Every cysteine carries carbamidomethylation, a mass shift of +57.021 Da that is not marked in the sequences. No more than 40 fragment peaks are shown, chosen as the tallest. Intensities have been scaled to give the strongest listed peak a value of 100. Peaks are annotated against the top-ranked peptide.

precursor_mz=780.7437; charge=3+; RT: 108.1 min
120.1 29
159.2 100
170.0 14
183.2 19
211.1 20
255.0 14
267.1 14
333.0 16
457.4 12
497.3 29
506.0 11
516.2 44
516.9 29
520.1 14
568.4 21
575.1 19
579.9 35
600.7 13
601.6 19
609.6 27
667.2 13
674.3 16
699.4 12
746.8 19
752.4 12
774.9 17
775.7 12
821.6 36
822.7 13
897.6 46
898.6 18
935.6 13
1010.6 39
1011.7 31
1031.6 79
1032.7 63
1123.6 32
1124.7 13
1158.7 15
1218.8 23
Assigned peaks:
333.0,y3
575.1,y5
674.3,y6
821.6,y7
1031.6,y9
516.2,y9++
609.6,y10++
267.1,b2
568.4,b5
667.2,b6
897.6,b8
1010.6,b9
506.0,b9++
1123.6,b10
774.9,precursor-H2O+++
120.1,imm. F
159.2,imm. W
822.7,y7 13C
898.6,b8 13C
1011.7,b9 13C
1032.7,y9 13C
1124.7,b10 13C
Proposed peptides:
1) EHSLTVDDLIWPLFVIEGEK [very high, 99%]
Share of listed intensity explained: 68%
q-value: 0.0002
Precursor neutral mass: 2339.209 Da
Order not fixed by the main ion series: E1-H2, S3-T5, P12-L13, I16-E17, G18-K20

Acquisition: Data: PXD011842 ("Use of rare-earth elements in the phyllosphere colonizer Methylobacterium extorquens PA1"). The origin of the sample is Methylorubrum extorquens PA1. Sample conditions: strain: PA1; material: bacterial cells. Digestion protease: trypsin. Acquisition: HCD on Orbitrap Fusion. Fragment m/z values are accurate only to about 0.5.